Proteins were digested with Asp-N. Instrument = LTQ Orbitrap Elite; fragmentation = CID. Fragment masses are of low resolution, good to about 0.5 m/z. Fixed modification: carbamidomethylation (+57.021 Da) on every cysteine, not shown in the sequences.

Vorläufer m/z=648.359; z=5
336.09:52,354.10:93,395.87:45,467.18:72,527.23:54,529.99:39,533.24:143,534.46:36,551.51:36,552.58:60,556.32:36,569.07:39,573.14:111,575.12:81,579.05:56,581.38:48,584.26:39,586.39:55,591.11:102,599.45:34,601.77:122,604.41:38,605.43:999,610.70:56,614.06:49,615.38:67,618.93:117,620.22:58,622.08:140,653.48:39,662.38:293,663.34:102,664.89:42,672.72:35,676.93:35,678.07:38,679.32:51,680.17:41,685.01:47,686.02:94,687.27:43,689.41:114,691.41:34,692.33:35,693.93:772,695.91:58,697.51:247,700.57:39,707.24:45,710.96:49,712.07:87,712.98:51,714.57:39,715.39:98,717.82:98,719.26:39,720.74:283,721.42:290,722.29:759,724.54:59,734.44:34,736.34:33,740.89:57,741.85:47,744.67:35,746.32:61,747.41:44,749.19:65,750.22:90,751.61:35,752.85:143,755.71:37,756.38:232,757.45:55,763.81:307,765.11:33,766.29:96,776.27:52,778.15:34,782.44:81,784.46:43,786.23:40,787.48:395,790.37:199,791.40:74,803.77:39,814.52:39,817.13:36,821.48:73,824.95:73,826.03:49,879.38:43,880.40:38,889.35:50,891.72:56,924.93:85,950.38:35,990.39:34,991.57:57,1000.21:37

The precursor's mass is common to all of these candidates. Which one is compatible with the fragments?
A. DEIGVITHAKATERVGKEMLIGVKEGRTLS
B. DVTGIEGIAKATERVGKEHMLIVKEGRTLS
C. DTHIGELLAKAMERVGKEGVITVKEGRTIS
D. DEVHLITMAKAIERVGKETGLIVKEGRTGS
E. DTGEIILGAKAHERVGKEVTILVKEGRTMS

C
A count of matched b and y ions gives 14 for A, 16 for B, 26 for C, 9 for D and 8 for E.

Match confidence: confident, 99%
Fragment assignments:
787.48	y15++
763.81	y21+++
662.38	y6
720.74	y20+++
790.37	y7
533.24	y5
601.77	y11++
663.34	y6 iso1
766.29	b7
354.10	b3
791.40	y7 iso1
467.18	b4
336.09	b3-H2O
879.38	b8
950.38	b9